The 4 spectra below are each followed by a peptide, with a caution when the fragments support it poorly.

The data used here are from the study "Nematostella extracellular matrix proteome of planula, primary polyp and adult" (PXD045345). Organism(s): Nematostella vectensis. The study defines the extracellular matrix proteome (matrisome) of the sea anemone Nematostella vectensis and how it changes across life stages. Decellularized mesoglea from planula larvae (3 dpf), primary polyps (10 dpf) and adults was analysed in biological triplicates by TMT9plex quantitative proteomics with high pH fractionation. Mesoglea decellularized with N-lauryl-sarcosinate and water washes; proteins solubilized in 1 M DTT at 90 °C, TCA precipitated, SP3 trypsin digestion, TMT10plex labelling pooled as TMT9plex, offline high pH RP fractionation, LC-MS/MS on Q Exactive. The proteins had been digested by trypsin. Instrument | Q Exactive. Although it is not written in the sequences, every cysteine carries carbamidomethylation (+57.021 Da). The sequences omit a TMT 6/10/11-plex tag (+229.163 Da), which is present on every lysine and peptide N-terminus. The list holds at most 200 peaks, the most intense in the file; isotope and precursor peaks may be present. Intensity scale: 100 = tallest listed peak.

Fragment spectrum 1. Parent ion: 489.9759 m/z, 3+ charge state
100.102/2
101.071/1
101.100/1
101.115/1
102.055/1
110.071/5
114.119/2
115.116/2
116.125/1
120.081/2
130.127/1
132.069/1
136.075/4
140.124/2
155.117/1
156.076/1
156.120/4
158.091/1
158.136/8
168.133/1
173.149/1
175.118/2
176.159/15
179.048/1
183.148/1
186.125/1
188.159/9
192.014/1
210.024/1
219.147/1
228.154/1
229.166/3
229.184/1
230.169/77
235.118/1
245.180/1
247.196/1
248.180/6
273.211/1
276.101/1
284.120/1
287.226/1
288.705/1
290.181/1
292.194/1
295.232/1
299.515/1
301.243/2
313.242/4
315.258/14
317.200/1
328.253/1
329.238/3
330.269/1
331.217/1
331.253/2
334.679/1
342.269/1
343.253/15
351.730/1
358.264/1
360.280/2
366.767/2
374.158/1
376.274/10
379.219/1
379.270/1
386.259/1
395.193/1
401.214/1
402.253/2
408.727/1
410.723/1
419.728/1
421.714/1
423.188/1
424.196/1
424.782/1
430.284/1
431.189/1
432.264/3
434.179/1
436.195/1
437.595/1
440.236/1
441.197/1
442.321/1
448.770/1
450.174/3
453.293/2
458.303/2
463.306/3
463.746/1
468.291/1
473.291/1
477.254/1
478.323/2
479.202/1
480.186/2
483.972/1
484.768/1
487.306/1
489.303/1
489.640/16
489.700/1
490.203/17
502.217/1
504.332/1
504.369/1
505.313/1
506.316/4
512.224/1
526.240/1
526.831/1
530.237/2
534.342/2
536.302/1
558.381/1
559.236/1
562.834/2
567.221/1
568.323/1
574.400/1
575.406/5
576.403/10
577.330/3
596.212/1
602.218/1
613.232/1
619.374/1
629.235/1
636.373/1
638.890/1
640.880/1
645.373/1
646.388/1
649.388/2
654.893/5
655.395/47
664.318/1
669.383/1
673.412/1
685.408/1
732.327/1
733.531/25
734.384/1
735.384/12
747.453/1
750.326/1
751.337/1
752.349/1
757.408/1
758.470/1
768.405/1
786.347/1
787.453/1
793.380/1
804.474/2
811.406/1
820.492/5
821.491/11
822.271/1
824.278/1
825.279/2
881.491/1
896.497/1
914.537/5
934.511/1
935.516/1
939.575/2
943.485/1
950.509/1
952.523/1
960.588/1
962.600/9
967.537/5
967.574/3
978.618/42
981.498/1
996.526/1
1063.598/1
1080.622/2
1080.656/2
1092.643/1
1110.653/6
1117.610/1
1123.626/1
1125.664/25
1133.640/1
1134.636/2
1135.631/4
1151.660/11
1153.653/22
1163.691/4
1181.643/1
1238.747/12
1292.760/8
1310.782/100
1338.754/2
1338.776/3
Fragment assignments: 376.274 = y1+ | 733.531 = y2+ | 424.782 = y3++ | 453.293 = y4++ | 962.600 = y5+ | 1125.664 = y6+ | 343.253 = b1+ | 506.316 = b2+ | 735.384 = b5+ | 1092.643 = b6+ | 358.264 = y1-H2O+ | 473.291 = y5-NH3++ | 315.258 = a1+ | 478.323 = a2+ | 483.972 = prec-H2O+++ | 136.075 = immonium Y | 230.169 = whole tag
Possible sequences:
#1 LYGGDKK	75%

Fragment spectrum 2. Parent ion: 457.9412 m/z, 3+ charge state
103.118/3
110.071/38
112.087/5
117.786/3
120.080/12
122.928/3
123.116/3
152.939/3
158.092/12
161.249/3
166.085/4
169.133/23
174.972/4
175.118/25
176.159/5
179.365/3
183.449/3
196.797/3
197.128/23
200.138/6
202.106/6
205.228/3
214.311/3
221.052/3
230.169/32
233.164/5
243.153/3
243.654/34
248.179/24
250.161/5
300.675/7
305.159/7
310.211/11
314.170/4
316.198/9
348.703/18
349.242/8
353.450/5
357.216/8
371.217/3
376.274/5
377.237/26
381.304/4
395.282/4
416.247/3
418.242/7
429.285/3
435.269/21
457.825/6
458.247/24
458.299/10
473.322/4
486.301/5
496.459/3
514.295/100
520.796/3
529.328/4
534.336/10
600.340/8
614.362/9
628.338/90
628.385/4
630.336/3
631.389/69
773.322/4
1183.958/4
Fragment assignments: 175.118 = y1+ | 435.269 = y3+ | 534.336 = y4+ | 631.389 = y5+ | 316.198 = y5++ | 377.237 = b1+ | 514.295 = b2+ | 628.338 = b3+ | 371.217 = b4++ | 158.092 = y1-NH3+ | 305.159 = y2-NH3+ | 418.242 = y3-NH3+ | 614.362 = y5-NH3+ | 349.242 = a1+ | 486.301 = a2+ | 600.340 = a3+ | 169.133 = internal-PV-CO | 197.128 = internal-PV | 310.211 = internal-IPV | 110.071 = immonium H | 112.087 = immonium R-NH3 | 120.080 = immonium F | 230.169 = whole tag
Possible sequences:
#1 FHNIPVLFR	95%
Mass error: -0.6 ppm
Intensity explained: 68%
Backbone bonds with an ion: 7 of 8
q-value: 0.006
Protein: ubiquitinyl hydrolase 1 (NEMVEDRAFT_v1g212486, A7SHT5)
Organism: Nematostella vectensis

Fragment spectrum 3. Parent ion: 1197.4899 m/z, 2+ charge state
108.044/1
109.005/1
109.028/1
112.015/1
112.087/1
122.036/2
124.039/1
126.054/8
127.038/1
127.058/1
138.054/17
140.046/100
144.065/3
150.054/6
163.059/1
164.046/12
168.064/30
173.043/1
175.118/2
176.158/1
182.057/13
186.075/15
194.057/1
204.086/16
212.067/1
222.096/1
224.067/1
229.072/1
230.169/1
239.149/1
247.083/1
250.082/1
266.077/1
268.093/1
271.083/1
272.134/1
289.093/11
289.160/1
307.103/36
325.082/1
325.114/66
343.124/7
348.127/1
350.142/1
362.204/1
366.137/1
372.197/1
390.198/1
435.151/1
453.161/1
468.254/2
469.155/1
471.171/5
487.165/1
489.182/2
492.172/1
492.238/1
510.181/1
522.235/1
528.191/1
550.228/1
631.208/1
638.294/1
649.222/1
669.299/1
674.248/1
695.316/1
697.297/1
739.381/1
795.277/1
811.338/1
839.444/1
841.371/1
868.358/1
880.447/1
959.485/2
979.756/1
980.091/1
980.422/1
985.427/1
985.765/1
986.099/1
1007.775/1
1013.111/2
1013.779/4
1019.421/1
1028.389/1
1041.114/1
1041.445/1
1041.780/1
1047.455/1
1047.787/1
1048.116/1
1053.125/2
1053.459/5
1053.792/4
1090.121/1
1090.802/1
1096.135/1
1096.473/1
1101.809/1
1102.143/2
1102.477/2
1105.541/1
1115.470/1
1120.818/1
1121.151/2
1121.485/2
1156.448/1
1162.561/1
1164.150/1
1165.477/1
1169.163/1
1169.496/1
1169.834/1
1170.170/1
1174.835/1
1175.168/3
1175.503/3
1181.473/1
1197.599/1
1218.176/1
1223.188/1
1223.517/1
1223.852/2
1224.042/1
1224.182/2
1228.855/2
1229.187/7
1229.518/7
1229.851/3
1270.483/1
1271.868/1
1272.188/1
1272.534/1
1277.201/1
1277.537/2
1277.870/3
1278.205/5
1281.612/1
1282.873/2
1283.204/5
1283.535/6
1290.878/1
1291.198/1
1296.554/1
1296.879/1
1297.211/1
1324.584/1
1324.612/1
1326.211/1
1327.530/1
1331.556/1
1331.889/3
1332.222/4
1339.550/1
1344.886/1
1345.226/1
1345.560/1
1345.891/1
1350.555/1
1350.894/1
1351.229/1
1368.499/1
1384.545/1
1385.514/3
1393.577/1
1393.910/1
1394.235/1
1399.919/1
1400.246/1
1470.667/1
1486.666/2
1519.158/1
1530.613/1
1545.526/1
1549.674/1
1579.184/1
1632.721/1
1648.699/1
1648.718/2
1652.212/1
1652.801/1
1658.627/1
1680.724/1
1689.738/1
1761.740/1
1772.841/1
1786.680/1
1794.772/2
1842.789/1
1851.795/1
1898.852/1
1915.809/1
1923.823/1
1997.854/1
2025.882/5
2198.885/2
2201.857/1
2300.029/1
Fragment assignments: none
Possible sequences: none found

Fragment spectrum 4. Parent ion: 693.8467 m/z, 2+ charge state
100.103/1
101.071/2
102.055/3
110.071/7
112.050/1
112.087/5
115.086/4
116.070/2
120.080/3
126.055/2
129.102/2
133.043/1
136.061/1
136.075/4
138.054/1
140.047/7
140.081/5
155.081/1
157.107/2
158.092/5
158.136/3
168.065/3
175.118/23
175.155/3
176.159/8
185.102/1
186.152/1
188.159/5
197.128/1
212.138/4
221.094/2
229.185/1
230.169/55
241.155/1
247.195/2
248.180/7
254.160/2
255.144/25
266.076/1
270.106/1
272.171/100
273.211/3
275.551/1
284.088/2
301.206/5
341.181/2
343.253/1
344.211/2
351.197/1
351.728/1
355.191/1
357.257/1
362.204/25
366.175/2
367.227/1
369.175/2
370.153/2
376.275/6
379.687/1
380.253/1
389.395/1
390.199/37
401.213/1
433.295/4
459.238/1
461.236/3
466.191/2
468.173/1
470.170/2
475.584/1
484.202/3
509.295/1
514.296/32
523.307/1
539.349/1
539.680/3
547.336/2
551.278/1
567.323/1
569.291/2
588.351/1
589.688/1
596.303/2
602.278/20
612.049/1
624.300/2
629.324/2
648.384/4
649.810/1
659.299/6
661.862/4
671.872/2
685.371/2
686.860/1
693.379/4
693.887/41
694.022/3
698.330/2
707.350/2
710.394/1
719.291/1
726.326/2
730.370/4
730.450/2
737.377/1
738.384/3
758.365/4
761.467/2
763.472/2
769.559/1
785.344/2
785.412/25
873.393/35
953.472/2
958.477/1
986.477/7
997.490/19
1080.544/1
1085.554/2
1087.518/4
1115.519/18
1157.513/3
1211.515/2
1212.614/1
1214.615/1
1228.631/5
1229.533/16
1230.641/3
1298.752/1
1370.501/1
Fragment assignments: none
Possible sequences: no peptide assigned